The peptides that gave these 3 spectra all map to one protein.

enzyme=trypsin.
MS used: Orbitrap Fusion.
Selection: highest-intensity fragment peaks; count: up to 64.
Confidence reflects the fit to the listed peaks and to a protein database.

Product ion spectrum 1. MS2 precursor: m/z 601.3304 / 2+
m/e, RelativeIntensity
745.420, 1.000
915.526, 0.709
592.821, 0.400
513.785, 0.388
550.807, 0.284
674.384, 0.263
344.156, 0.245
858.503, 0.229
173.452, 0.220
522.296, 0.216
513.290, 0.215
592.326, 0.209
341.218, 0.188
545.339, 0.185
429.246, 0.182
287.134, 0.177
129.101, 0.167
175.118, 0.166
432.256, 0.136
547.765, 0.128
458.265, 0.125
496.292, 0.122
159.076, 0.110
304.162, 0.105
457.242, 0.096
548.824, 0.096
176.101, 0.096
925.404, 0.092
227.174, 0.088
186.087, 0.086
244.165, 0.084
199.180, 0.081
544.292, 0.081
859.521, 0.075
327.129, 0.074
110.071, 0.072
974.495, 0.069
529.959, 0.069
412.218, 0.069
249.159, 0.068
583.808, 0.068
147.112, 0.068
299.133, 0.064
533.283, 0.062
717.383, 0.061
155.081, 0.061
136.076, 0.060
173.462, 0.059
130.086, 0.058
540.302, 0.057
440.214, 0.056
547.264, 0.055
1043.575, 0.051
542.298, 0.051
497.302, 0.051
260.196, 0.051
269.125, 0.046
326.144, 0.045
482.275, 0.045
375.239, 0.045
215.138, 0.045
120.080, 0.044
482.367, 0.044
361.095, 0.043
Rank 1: TGQGIAELKER, probability 99%
Peak identities: {"159.08": "b2", "175.12": "y1", "186.09": "internal-GQ", "269.13": "b3-H2O", "287.13": "b3", "304.16": "y2", "326.14": "b4-H2O", "327.13": "b4-NH3", "344.16": "b4", "429.25": "a5", "432.26": "y3", "440.21": "b5-NH3", "457.24": "b5", "458.27": "y8^2", "513.29": "y9-H2O^2", "513.79": "y9-NH3^2", "522.30": "y9^2", "542.30": "y10-NH3^2", "545.34": "y4", "550.81": "y10^2", "592.33": "precursor-H2O^2", "592.82": "precursor-NH3^2", "674.38": "y5", "745.42": "y6", "858.50": "y7", "915.53": "y8", "1043.58": "y9"}

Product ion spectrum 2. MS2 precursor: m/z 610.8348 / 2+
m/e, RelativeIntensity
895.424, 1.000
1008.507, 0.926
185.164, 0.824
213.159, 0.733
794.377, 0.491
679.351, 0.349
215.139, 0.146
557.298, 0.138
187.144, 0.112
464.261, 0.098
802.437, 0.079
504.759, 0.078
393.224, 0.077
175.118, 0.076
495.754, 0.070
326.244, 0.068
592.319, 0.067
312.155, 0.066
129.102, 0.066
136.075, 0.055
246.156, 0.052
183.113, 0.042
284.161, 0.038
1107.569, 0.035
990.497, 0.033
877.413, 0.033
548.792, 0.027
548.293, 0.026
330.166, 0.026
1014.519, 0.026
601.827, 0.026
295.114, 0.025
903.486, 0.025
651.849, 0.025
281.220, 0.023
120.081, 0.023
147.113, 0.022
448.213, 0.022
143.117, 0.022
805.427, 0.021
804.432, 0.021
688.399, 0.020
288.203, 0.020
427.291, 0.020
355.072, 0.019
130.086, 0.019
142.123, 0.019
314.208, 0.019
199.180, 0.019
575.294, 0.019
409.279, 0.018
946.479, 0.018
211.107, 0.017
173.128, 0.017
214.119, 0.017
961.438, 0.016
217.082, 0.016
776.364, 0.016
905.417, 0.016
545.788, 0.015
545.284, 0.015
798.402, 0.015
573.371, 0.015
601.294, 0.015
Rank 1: LVITDSQAFAR, probability 99%
Peak identities: {"120.08": "F immonium", "175.12": "y1", "185.16": "a2", "187.14": "internal-IT-CO", "213.16": "b2", "215.14": "internal-IT", "217.08": "internal-TD", "246.16": "y2", "312.16": "internal-ITD-H2O", "314.21": "internal-VIT", "326.24": "b3", "330.17": "internal-ITD", "393.22": "y3", "409.28": "b4-H2O", "427.29": "b4", "448.21": "y8^2", "464.26": "y4", "495.75": "y9-H2O^2", "504.76": "y9^2", "545.28": "y10-H2O^2", "545.79": "y10-H2O^2 M+1", "575.29": "y5-NH3", "592.32": "y5", "601.83": "precursor-H2O^2", "679.35": "y6", "776.36": "y7-H2O", "794.38": "y7", "877.41": "y8-H2O", "895.42": "y8", "990.50": "y9-H2O", "1008.51": "y9", "1107.57": "y10"}

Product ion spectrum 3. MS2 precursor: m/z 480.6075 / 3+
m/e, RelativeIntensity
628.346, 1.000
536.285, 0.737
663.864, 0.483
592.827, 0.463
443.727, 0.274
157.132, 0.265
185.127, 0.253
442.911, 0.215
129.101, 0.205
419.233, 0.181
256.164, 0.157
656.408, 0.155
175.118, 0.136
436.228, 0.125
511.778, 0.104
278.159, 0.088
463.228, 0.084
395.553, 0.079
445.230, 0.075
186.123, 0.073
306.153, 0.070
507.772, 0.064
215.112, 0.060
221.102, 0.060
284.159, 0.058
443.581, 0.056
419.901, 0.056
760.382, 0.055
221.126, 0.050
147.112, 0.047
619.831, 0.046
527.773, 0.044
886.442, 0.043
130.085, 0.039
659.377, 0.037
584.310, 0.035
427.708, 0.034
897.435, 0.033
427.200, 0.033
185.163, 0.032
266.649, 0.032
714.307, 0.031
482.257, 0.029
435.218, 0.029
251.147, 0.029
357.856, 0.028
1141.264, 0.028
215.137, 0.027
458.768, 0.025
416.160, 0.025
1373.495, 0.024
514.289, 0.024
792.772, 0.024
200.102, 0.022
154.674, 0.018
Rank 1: LAALGKPQENSRR, probability 99%
Peak identities: {"157.13": "a2", "175.12": "y1", "185.13": "b2", "186.12": "internal-GK", "256.16": "b3", "266.65": "y4^2", "395.55": "y10^3", "419.23": "y11^3", "435.22": "y7-NH3^2", "442.91": "y12^3", "443.73": "y7^2", "507.77": "y8^2", "511.78": "b10^2", "514.29": "y4-H2O", "527.77": "y9-NH3^2", "536.29": "y9^2", "584.31": "y10-NH3^2", "592.83": "y10^2", "619.83": "y11-NH3^2", "628.35": "y11^2", "663.86": "y12^2", "886.44": "y7"}

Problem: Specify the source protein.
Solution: Hydrogenase maturation GTPase HydF (hydF, C0D3S3, [Clostridium] asparagiforme).

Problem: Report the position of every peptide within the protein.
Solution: TGQGIAELKER (178-188), LAALGKPQENSRR (189-201), LVITDSQAFAR (267-277).

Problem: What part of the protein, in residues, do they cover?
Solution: 8% of the sequence (35 out of 435 residues).